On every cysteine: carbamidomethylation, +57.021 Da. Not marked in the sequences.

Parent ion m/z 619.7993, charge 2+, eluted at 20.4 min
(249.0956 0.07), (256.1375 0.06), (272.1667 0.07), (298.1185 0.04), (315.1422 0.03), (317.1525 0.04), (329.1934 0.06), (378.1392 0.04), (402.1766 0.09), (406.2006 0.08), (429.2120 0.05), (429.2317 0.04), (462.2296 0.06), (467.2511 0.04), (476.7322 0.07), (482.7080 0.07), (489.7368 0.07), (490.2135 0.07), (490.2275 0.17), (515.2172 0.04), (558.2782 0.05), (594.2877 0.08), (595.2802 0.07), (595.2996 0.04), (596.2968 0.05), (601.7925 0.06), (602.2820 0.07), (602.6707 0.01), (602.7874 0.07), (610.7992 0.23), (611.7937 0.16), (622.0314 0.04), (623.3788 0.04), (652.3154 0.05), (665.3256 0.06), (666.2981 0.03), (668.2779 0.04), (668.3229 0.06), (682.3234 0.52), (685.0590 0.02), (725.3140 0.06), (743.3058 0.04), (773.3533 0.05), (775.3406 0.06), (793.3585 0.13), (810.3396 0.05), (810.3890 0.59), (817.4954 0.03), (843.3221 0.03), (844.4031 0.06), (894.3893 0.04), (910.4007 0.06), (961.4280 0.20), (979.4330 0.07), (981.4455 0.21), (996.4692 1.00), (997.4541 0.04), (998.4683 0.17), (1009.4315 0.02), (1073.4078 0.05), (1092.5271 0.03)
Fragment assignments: 272.1667 -> y2 | 329.1934 -> y3 | 402.1766 -> internal WQS | 429.2120 -> b3 | 489.7368 -> y8-18(2+) | 490.2275 -> y8-17(2+) | 595.2996 -> y5 | 610.7992 -> precursor-18(2+) | 682.3234 -> y6 | 773.3533 -> b6 | 793.3585 -> y7-17 | 810.3890 -> y7 | 910.4007 -> b7 | 979.4330 -> y8-17 | 996.4692 -> y8 | 1092.5271 -> y9-17
ID: EIWQSEHGPR (0.99)
Modifications: none | Formula: C54H79N17O17 | Calculated monoisotopic mass: 1237.5840 Da | Error: +0.1 ppm | Explained intensity: 54% | Stretches of unproven order: E1-I2, P9-R10

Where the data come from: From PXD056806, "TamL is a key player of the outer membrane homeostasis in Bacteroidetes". Taxonomy: Flavobacterium johnsoniae. Experimental condition: medium: CYE medium. Digested with trypsin. Data were collected on timsTOF Pro.